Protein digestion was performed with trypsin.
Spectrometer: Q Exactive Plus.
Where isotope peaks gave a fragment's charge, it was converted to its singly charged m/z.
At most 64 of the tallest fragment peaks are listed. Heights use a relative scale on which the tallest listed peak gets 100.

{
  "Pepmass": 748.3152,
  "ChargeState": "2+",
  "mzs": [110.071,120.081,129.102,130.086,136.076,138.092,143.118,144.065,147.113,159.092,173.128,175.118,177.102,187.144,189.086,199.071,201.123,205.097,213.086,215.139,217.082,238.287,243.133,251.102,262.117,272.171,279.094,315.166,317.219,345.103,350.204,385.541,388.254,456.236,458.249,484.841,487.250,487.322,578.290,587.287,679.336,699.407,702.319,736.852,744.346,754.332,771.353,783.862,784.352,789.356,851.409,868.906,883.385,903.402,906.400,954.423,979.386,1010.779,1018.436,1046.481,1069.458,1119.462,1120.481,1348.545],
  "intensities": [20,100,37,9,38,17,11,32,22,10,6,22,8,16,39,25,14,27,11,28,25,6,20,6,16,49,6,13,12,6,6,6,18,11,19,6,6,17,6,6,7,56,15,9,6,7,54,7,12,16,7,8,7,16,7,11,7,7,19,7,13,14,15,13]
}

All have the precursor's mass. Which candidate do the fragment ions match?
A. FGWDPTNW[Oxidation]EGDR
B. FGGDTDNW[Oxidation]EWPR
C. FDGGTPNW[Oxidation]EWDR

Option B.

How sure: 90%
Fragment matches: 120.081 (imm. F), 771.353 (y5-H2O+), 272.171 (y2+), 205.097 (b2+), 175.118 (y1+), 458.249 (y3+), 1018.436 (y7+), 262.117 (b3+), 789.356 (y5+), 903.402 (y6+), 1348.545 (y11+), 159.092 (imm. W), 177.102 (a2+), 587.287 (y4+)